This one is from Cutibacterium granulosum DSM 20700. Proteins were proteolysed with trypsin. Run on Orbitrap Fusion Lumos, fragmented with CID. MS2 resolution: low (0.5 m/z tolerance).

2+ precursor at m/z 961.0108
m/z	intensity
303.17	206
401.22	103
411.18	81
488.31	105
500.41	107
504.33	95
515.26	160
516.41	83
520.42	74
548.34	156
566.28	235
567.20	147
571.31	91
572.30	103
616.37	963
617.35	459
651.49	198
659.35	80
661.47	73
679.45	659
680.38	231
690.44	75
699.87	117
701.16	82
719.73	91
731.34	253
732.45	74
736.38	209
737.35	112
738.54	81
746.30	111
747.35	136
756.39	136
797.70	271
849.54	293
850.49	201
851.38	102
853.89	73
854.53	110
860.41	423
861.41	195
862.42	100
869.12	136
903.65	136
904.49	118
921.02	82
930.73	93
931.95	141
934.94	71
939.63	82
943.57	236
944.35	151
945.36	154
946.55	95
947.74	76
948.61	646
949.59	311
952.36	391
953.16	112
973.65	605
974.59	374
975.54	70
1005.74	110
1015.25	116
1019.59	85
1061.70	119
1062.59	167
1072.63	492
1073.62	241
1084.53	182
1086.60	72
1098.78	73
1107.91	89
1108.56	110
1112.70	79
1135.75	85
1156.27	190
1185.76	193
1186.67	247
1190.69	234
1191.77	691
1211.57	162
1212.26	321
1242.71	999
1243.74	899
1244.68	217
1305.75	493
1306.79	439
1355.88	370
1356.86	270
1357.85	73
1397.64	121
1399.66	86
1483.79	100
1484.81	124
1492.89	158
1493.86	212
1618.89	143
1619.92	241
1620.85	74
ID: DVLTHLGLVIEDTPDGAR (99%)
Chemical formula: C83H137N23O29
Monoisotopic mass: 1919.9953 Da
Precursor error: +6.1 ppm
Stretches of unproven order: P14-D15, G16-R18
Identified fragments:
mz,ion
303.17,y3+
401.22,y4-NH3+ or a4+
515.26,y5+
548.34,b5-H2O+
566.28,b5+
616.37,y6+
617.35,y6+ M+1
651.49,a6+
661.47,b6-H2O+
679.45,b6+
680.38,b6+ M+1
731.34,y7+
732.45,y7+ M+1
736.38,b7+
737.35,b7+ M+1
797.70,y15++
849.54,b8+
850.49,b8+ M+1
853.89,y16++
860.41,y8+
861.41,y8+ M+1
903.65,y17++
948.61,b9+
949.59,b9+ M+1
952.36,p-H2O++
973.65,y9+
974.59,y9+ M+1
1061.70,b10+
1072.63,y10+
1073.62,y10+ M+1
1185.76,y11+
1190.69,b11+
1242.71,y12+
1243.74,y12+ M+1
1305.75,b12+
1306.79,b12+ M+1
1355.88,y13+
1356.86,y13+ M+1
1492.89,y14+
1618.89,b15+